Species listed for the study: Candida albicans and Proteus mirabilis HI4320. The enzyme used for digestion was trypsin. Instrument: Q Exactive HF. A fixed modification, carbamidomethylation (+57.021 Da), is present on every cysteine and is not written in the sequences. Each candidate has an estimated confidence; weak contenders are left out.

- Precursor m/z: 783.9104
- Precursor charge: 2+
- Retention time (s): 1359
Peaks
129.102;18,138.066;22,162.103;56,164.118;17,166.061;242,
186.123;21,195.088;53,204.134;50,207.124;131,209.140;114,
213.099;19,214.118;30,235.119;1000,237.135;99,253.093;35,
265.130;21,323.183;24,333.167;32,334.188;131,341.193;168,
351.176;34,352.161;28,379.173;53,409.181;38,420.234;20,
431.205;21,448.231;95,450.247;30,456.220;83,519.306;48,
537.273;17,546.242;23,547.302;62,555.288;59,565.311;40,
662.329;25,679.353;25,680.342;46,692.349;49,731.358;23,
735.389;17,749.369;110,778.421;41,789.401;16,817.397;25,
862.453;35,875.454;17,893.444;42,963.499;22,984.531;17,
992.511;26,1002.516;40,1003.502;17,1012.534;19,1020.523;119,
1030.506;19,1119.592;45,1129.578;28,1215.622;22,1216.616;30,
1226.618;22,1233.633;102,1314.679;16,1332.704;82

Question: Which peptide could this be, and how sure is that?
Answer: PHVNVGTIGHVDHGK
Assignment confidence: 99%

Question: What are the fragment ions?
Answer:
129.102 → y1-H2O
186.123 → y2-H2O
195.088 → GH internal
204.134 → y2
207.124 → a2
209.140 → HV-CO internal
214.118 → VN internal
235.119 → b2
237.135 → HV internal
253.093 → DH internal
323.183 → y3-H2O
334.188 → b3
341.193 → y3
351.176 → HVN internal
352.161 → HVD internal
409.181 → GHVD internal
420.234 → a4
431.205 → b4-NH3
448.231 → b4
450.247 → HVNV internal
456.220 → y4
519.306 → a5
537.273 → y5-H2O
547.302 → b5
555.288 → y5
692.349 → y6
731.358 → y7-H2O
735.389 → y14++
749.369 → y7
862.453 → y8
963.499 → y9
984.531 → a10
1002.516 → y10-H2O
1003.502 → y10-NH3
1012.534 → b10
1020.523 → y10
1119.592 → y11
1215.622 → y12-H2O
1216.616 → y12-NH3
1226.618 → b12
1233.633 → y12
1332.704 → y13

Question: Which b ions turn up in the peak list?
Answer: b2, b3, b4, b5, b10 and b12.

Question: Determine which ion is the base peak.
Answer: The m/z 235.119 peak is b2, meaning the first 2 residues (PH), charge 1+.

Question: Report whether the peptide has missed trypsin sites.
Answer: Count: 0.